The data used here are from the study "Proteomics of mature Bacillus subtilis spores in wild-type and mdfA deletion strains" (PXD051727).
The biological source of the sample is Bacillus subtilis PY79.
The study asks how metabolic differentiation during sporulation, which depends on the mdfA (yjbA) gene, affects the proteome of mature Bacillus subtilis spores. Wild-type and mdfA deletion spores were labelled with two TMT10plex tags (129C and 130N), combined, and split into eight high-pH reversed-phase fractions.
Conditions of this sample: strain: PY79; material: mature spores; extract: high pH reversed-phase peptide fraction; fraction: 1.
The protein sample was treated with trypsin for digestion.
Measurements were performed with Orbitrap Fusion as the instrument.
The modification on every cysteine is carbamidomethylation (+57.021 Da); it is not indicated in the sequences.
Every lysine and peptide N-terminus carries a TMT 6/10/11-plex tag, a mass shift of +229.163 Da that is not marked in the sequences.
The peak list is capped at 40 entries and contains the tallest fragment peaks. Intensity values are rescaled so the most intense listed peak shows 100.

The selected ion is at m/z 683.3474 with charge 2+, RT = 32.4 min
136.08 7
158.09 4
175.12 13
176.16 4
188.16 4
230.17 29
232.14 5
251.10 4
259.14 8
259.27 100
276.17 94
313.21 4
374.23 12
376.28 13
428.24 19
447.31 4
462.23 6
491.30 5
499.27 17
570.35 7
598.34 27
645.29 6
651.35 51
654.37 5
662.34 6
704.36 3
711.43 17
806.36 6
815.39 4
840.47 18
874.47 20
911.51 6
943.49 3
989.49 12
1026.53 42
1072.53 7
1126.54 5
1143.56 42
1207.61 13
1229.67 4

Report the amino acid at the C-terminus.
Arginine, written R.

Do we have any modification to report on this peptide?
Yes, it carries oxidation on M1.

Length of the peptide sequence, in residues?
10 residues in total.

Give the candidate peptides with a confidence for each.
M(+15.99)DAVLEADTR
Confidence: 99%
Alternative assignments: nothing close

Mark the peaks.
y1 175.12, y2 276.17, y4 462.23, y6 704.36, y8 874.47, y9 989.49, b4 662.34, y1-NH3 158.09, y2-NH3 259.14, b2-CH4SO 428.24, b3-CH4SO 499.27, b4-CH4SO 598.34, b5-CH4SO 711.43, b6-CH4SO 840.47, b7-CH4SO 911.51, b8-CH4SO 1026.53, b8-H2O 1072.53, precursor-CH4SO(2+) 651.35, whole tag 230.17

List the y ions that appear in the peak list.
y1, y2, y4, y6, y8 and y9.

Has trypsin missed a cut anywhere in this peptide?
No site was missed.

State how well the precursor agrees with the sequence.
Computed m/z 683.3477, giving -0.5 ppm error.

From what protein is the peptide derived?
Putative sugar lactone lactonase YvrE (yvrE, O34940), residues 1 to 10.